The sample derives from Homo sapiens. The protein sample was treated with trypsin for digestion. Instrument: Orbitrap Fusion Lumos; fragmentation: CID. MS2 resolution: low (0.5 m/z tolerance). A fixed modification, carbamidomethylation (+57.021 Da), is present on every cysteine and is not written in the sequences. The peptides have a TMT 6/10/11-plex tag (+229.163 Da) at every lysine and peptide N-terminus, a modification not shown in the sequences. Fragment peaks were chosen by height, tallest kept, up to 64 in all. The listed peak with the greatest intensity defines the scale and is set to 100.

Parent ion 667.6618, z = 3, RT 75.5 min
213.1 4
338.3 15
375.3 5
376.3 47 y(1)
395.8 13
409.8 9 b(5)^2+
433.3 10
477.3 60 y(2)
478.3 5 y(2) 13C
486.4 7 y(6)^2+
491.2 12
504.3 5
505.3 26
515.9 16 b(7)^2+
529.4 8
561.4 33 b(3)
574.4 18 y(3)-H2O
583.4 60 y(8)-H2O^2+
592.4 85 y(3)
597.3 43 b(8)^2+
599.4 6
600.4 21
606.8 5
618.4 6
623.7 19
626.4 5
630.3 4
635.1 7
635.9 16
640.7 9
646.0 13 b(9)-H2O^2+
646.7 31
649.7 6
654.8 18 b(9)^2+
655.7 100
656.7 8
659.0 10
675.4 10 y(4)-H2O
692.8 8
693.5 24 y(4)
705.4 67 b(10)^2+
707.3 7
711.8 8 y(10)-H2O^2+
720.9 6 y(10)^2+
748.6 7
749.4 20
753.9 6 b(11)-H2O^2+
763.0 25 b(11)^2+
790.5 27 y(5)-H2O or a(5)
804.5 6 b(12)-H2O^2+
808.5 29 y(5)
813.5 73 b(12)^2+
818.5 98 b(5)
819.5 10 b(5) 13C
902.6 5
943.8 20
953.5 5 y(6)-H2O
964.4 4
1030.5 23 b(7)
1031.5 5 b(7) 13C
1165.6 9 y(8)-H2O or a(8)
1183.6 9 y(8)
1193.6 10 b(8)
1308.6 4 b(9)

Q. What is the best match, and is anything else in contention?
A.
  AM(+15.99)LPCPDYDTDTK (near certain)

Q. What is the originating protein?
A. Activating signal cointegrator 1 complex subunit 3 (ASCC3, Q8N3C0), residues 1902 to 1914.

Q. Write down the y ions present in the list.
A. y1, y2, y3, y4, y5, y6, y8 and y10.

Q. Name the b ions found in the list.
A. b3, b5, b7, b8, b9, b10, b11 and b12.